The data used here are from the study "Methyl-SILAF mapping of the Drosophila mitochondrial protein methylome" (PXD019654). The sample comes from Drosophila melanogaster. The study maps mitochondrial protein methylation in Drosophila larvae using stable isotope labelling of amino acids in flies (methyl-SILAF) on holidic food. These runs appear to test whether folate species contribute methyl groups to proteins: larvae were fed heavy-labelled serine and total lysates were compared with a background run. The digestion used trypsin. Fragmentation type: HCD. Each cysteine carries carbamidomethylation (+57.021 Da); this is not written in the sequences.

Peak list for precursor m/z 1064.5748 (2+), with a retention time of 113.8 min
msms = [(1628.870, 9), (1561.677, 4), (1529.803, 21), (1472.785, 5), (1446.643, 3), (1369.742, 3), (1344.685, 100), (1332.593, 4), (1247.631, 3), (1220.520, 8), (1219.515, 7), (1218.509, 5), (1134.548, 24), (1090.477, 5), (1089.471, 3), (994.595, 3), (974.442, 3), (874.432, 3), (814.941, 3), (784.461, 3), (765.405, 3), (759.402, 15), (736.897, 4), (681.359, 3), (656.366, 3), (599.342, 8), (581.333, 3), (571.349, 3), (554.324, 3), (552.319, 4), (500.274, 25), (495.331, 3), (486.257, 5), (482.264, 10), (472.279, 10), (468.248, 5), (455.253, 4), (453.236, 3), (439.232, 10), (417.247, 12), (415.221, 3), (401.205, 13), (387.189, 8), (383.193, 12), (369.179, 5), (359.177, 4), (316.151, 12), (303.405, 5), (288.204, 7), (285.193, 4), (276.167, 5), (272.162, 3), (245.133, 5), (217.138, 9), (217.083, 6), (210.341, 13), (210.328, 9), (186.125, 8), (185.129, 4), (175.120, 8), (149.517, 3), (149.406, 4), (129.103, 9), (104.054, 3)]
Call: ALSEVVGKPLPYDNLDELR
Conf.: 99%
Alternative assignments: none in contention
Modified residues: none; Elemental formula: C95H154N24O31; Theoretical neutral mass: 2127.1212 Da; Bond coverage: 14 of 18; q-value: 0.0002; Observed mass: 2127.135 Da; Residues whose order the peaks leave open: A1-L2, P11-Y12, N14-D16
Assignments: y(11) at 1344.685; b(5) at 500.274; y(9) at 1134.548; y(13) at 1529.803; y(6) at 759.402; b(4) at 401.205; b(4)-H2O at 383.193; internal SEV at 316.151; y(3) at 417.247; b(5)-H2O at 482.264; a(5) at 472.279; y(14) at 1628.870; internal GK at 186.125; y(1) at 175.120; b(6) at 599.342; y(2) at 288.204; internal SE at 217.083; y(12) at 1472.785; internal VGK at 285.193; b(2) at 185.129; y(12)^2 at 736.897; a(6) at 571.349; b(6)-H2O at 581.333; b(10) at 994.595; y(7) at 874.432; y(10) at 1247.631; b(3) at 272.162; b(13) at 1369.742; y(13)^2 at 765.405; internal SEVV at 415.221; b(7) at 656.366; y(14)^2 at 814.941; b(8) at 784.461